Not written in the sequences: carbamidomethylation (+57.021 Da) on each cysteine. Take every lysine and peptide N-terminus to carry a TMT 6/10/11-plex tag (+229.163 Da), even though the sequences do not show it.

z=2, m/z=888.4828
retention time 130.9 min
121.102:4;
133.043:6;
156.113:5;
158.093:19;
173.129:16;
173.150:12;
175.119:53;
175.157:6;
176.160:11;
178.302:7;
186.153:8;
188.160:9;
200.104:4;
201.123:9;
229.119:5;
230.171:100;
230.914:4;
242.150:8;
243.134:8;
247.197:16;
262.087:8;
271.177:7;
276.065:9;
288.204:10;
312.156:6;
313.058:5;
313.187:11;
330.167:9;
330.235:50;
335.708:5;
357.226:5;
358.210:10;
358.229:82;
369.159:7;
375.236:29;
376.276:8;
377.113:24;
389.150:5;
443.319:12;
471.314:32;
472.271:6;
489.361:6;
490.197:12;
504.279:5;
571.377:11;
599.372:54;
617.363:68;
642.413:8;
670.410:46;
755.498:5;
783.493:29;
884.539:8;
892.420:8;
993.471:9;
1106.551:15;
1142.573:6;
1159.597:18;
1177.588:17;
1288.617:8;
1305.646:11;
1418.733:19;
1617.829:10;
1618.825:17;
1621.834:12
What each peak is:
| m/z | ion |
|---|---|
| 230.171 | intact tag |
| 358.229 | b1 |
| 617.363 | y5 |
| 599.372 | b3 |
| 175.119 | y1 |
| 330.235 | a1 |
| 670.410 | b4 |
| 471.314 | b2 |
| 783.493 | b5 |
| 375.236 | y3 |
| 377.113 | internal TCD |
| 1418.733 | y12 |
| 158.093 | y1-17 |
| 1159.597 | b8 |
| 1177.588 | y10 |
| 173.129 | internal SL-28 |
| 1106.551 | y9 |
| 443.319 | a2 |
| 490.197 | internal LTCD |
| 571.377 | a3 |
| 313.187 | internal LQA |
| 1305.646 | y11 |
| 358.210 | y3-17 |
| 288.204 | y2 |
| 201.123 | internal SL |
| 993.471 | y8 |
| 276.065 | internal CD |
| 330.167 | internal LES |
| 642.413 | a4 |
| 262.087 | internal TC |
| 884.539 | b6 |
| 242.150 | internal LQ |
| 243.134 | internal LE |
| 1288.617 | y11-17 |
| 892.420 | y7 |
| 271.177 | y2-17 |
| 312.156 | internal LES-18 |
| 1142.573 | b8-17 |
| 133.043 | imm(C(cam)) |
| 504.279 | y4 |
| 389.150 | internal CDL |
| 755.498 | a5 |
| 229.119 | internal DL |
| 357.226 | y3-18 |
| 200.104 | internal QA |
Rank 1: QLQALTCDLESLR, probability 0.99
Theoretical neutral mass: 1774.9450 Da | Precursor mass error: +3.4 ppm | Explained intensity: 85% | Backbone bonds with an ion: 11 of 12 | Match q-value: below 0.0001 | From protein: Glial fibrillary acidic protein (Gfap, P03995) | Location: 285-297 | Taxon: Mus musculus | Order taken from the database: C7-D8

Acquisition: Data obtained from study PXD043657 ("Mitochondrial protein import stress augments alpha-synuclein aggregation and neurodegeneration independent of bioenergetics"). The material is from Mus musculus. Experimental condition: material: spinal cord, Triton X-100 insoluble fraction; extract: 0.5% Triton X-100 insoluble fraction. Proteolytic enzyme: trypsin. Run on Orbitrap Fusion Lumos.